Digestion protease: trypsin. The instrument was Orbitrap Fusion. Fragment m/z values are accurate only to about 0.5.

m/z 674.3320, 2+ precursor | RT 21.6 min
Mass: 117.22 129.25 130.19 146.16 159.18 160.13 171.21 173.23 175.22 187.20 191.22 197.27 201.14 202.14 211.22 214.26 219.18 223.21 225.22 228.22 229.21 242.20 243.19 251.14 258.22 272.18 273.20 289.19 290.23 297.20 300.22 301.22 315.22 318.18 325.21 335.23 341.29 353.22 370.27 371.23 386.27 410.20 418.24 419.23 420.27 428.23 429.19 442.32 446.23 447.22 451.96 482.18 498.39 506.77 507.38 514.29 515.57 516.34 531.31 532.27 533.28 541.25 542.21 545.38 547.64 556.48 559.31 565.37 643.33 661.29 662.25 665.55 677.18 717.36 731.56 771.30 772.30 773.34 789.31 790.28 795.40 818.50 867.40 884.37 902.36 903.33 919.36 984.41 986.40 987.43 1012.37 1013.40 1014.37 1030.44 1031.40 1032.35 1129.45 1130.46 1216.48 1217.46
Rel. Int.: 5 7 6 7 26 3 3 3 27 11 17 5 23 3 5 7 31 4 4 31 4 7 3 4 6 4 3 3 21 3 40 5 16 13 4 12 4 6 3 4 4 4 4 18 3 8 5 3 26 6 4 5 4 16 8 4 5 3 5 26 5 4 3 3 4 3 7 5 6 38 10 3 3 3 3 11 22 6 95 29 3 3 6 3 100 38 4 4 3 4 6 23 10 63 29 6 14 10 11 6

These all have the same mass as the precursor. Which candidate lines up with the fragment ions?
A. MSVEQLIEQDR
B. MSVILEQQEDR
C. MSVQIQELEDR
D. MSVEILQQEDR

Answer C: MSVQIQELEDR. Matches (b and y ions) = 13 for A, 11 for B, 17 for C and 12 for D.

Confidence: confident
Assigned peaks: y1 175.22, a2 191.22, b2-18 201.14, b2 219.18, y2-18 272.18, y2 or a3 290.23, b3-18 300.22, b3 318.18, a4 418.24, y3 419.23, y3 M+1 420.27, b4-18 428.23, b4 446.23, b4 M+1 447.22, y8-18^2 506.77, y4-18 514.29, y4 532.27, y4 M+1 533.28, b5-18 541.25, b5 559.31, y5-18 643.33, y5 661.29, y5 M+1 662.25, y6-18 771.30, y6-17 772.30, y6-17 M+1 773.34, y6 789.31, y6 M+1 790.28, y7-18 884.37, y7 902.36, y7 M+1 903.33, y8-17 1013.40, y8-17 M+1 1014.37, y8 1030.44, y8 M+1 1031.40, y9 1129.45, y9 M+1 1130.46, y10 1216.48, y10 M+1 1217.46